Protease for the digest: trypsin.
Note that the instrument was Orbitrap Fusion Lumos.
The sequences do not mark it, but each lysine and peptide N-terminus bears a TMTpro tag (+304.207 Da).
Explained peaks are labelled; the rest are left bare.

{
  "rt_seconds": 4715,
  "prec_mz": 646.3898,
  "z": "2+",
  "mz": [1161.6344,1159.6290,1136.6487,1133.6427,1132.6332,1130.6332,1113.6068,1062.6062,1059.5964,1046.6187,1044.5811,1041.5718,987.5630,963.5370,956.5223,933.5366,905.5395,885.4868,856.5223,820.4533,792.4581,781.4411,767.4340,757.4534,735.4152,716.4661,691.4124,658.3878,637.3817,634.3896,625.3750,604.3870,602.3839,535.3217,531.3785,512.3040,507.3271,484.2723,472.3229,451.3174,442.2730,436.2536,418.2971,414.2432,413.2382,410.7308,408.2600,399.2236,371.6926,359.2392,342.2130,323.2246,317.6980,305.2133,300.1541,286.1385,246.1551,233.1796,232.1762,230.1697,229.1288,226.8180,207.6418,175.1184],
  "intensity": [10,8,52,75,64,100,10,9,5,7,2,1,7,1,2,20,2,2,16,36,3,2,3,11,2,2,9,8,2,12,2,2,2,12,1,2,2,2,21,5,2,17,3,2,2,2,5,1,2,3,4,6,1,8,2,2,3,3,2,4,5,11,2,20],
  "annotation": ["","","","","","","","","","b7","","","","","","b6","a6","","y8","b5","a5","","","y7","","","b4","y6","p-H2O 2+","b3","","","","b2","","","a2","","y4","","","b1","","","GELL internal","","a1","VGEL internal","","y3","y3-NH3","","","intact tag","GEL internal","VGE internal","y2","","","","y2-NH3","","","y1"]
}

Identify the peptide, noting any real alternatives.
  MVVGELLAR | 0.99

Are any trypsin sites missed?
No missed sites.

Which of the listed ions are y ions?
y1, y2, y3, y4, y6, y7 and y8.

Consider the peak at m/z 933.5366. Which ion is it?
It is b6 at m/z 933.5366: the first 6 residues (MVVGEL), charge 1+.